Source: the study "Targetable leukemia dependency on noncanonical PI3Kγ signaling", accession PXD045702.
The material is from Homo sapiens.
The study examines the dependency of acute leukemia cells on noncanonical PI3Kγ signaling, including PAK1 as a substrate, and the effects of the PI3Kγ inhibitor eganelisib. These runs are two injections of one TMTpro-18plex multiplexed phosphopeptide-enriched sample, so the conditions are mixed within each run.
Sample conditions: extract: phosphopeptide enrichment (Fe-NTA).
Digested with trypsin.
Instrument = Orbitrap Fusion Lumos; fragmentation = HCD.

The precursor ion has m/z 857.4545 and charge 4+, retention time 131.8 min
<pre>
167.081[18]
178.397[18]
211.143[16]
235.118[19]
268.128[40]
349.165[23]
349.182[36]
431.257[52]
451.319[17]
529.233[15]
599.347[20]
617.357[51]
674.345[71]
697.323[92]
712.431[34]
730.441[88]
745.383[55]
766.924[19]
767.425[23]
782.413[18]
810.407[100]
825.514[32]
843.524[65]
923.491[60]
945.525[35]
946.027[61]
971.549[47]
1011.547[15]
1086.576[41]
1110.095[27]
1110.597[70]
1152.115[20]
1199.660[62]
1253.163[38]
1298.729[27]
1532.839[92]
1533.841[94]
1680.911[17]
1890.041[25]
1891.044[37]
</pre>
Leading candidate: [TMTpro]-GS[Phospho]PALLPSTPTMPLFPHVLDLLAPLDSSR [very high, 99%]
Mods: a TMTpro tag on the N-terminus and phosphorylation on S2
Elemental formula: C147[13C]7H250N35[15N]2O46PS
Calculated monoisotopic mass: 3425.7995 Da
Precursor mass error: -3.1 ppm
Share of listed intensity explained: 73%
Backbone bonds with an ion: 14 of 28
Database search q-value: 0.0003
Protein: Zinc finger CCCH domain-containing protein 7B (ZC3H7B, Q9UGR2)
Taxon: Homo sapiens
Measured neutral mass: 3425.789 Da
Identified fragments:
211.14 int(LP)
235.12 int(PH)
349.18 y3
431.26 b2-H3PO4
529.23 b2
599.35 b4-H3PO4
674.35 y6
697.32 b4
712.43 b5-H3PO4
745.38 y7
766.92 y14^2
767.43 y14^2 M+1
782.41 a5
810.41 b5
825.51 b6-H3PO4
923.49 b6
945.53 y17^2
946.03 y17^2 M+1
971.55 y9
1086.58 y10
1110.10 y20^2
1152.12 y21-NH3^2
1199.66 y11
1298.73 y12
1532.84 y14
1533.84 y14 M+1
1890.04 y17
1891.04 y17 M+1